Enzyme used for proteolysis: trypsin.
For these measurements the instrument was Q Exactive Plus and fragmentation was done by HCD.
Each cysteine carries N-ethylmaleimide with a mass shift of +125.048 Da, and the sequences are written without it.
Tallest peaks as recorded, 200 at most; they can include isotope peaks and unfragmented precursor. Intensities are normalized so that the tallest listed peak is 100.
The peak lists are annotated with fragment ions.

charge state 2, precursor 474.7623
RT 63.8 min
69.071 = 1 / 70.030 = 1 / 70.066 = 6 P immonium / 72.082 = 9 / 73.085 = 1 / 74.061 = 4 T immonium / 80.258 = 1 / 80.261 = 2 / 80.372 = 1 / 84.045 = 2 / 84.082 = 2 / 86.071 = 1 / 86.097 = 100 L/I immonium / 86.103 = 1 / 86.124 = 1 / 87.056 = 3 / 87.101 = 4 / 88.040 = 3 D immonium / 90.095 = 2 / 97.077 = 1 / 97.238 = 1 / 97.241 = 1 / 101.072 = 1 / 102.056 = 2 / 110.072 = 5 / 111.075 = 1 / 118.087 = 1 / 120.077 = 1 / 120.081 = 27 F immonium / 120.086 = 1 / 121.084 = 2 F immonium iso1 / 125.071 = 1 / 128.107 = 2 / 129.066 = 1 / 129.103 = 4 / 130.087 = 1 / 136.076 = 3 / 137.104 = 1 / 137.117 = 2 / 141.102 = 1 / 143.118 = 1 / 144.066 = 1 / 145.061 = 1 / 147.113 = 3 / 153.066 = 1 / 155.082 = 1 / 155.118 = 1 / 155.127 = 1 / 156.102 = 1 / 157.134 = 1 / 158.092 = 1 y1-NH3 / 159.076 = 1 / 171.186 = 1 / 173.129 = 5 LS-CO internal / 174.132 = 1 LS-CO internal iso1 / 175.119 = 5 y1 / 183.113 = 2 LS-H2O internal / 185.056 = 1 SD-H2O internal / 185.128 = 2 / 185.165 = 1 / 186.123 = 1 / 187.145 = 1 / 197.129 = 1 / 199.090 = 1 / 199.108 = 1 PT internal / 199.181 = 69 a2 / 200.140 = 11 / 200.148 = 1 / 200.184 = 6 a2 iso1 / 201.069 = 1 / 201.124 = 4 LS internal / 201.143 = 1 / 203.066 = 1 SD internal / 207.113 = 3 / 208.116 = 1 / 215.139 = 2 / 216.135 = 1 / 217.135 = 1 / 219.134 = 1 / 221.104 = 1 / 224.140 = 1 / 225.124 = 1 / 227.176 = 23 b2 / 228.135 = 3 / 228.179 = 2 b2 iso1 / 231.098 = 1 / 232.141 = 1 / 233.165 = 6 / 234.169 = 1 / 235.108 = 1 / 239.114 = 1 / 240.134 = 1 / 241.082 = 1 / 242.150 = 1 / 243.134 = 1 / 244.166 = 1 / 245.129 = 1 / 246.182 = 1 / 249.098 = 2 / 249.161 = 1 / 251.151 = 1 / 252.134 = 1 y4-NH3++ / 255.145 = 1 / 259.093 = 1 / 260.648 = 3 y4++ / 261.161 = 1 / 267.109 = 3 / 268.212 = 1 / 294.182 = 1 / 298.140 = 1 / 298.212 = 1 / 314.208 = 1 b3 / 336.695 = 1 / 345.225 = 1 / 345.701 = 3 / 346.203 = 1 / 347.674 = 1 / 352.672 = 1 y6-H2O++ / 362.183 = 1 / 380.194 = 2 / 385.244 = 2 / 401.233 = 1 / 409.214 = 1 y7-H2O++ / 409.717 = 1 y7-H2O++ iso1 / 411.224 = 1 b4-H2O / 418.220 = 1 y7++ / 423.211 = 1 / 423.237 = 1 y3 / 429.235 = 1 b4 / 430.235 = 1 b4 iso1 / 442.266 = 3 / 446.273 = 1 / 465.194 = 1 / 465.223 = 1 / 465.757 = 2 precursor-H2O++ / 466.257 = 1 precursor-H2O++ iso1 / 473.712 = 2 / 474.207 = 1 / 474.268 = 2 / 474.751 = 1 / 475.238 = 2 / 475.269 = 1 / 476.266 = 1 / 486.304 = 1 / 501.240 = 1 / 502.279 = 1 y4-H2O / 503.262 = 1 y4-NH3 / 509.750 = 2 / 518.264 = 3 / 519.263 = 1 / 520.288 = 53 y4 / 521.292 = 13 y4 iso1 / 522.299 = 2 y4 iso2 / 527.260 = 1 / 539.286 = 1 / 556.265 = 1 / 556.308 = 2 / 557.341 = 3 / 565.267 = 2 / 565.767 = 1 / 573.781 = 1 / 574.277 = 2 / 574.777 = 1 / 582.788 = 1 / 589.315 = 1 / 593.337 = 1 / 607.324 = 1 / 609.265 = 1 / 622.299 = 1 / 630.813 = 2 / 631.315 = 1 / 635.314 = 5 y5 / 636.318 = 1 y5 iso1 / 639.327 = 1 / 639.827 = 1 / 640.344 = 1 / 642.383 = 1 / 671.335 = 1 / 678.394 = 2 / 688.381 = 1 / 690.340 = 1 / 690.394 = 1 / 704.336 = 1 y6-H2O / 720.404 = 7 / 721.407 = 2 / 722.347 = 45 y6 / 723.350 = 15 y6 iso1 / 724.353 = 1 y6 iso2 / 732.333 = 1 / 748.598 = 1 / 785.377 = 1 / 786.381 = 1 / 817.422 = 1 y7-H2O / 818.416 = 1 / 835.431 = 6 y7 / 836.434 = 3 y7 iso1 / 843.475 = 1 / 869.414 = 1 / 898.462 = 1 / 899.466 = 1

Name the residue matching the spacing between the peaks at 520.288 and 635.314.
It works out to 115.026, which fits aspartate (D) (residue mass 115.027).

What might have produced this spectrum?
LLSDPTFR (prob. 95%)

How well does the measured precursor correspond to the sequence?
That is an error of +2.5 ppm, since the calculated m/z is 474.7611.

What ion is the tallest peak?
m/z: 86.097 | Ion: L/I immonium | Description: the immonium ion of leucine or isoleucine